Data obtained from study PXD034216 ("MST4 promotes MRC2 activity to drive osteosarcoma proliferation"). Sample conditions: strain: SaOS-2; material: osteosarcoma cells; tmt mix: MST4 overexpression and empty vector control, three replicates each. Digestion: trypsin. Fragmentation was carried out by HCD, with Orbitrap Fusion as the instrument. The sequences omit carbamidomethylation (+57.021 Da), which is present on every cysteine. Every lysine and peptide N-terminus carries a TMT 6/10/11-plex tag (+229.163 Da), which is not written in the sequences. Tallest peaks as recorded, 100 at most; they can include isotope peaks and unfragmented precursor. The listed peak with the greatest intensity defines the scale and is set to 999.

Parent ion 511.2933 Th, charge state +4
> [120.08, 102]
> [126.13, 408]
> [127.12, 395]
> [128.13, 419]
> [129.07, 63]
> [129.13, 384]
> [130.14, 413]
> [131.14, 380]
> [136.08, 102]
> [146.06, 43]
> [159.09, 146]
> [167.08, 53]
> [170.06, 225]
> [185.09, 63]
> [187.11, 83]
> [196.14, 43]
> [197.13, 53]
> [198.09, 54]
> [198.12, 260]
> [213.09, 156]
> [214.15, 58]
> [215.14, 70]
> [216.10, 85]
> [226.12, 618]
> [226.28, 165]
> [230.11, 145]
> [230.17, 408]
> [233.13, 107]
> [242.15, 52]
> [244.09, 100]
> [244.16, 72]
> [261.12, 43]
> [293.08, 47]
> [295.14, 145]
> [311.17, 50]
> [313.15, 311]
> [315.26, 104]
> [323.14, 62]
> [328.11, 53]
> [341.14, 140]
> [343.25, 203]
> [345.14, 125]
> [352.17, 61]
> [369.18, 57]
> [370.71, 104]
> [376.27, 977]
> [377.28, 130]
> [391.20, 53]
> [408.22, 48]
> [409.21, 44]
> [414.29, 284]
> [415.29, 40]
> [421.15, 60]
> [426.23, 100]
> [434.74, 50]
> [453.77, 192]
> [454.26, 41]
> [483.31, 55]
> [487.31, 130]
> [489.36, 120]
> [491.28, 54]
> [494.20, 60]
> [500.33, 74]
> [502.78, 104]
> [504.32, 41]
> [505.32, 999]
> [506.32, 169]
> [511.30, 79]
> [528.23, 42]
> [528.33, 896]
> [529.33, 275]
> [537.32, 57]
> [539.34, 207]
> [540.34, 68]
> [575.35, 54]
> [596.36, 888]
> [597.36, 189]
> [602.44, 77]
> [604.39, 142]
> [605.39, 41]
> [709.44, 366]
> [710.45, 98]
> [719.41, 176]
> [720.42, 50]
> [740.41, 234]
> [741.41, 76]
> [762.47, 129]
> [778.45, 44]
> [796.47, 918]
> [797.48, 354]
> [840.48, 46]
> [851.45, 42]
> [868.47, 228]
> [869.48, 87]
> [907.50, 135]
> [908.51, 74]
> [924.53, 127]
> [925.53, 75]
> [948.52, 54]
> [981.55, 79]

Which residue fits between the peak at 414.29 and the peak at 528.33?
The interval measures 114.04 and matches asparagine (N), residue mass 114.04.

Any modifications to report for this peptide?
No, there is none to report.

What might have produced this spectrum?
IANPDQLLTQDVEK (confidence 0.99)

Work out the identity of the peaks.
126.13 reporter ion | 127.12 reporter ion | 128.13 reporter ion | 129.13 reporter ion | 130.14 reporter ion | 131.14 reporter ion | 230.17 intact tag | 244.16 y2-H2O^2 | 315.26 a1 | 341.14 internal-PDQ | 343.25 b1 | 345.14 internal-TQD | 376.27 y1 | 377.28 y1+i | 414.29 b2 | 415.29 b2+i | 487.31 y2-H2O | 500.33 a3 | 505.32 y2 | 506.32 y2+i | 528.33 b3 | 529.33 b3+i | 604.39 y3 | 605.39 y3+i | 719.41 y4 | 720.42 y4+i | 740.41 b5 | 741.41 b5+i | 840.48 a6 | 851.45 b6-NH3 | 868.47 b6 | 869.48 b6+i | 948.52 y6 | 981.55 b7

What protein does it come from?
ATP-binding cassette sub-family D member 3 (ABCD3, P28288), residues 182 to 195.

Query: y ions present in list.
y1, y2, y3, y4 and y6.